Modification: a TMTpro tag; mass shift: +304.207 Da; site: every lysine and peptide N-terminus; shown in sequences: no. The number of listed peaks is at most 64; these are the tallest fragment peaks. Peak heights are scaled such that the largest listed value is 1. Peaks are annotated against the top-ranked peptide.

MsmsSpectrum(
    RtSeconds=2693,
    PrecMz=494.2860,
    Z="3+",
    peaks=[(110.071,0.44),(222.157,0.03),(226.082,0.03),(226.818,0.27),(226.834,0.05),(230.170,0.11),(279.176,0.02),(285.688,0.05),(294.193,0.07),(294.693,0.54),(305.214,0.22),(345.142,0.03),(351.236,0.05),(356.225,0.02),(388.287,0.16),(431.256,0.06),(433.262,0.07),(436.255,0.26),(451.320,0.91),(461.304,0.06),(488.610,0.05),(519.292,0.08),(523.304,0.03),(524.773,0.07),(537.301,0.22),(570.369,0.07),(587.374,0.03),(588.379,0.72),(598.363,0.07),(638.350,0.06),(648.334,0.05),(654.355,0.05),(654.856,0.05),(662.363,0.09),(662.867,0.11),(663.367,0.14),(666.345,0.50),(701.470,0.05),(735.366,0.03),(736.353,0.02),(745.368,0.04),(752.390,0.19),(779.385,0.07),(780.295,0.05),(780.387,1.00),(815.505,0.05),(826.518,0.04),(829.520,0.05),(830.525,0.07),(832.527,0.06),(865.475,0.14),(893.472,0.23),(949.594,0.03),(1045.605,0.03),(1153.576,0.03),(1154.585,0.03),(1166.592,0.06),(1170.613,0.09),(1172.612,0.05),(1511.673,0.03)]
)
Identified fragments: 110.07 immonium H, 294.69 y2^2, 305.21 cleaved tag, 345.14 internal-TEN, 351.24 y3^2, 436.26 b1, 451.32 y1, 488.61 parent-NH3^3, 519.29 b2-H2O, 523.30 y6^2, 537.30 b2, 570.37 y2-H2O, 588.38 y2, 638.35 a3, 648.33 b3-H2O, 666.35 b3, 701.47 y3, 752.39 a4, 780.39 b4, 815.51 y4, 865.48 a5, 893.47 b5, 1045.61 y6
Match: MTENIHK
Assignment confidence: 0.99
Alternative assignments: none in contention
Modified residues: only the fixed ones; Monoisotopic mass: 1479.8365 Da; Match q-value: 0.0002

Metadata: The peptides result from digestion with trypsin. Instrument for these spectra: Orbitrap Fusion Lumos.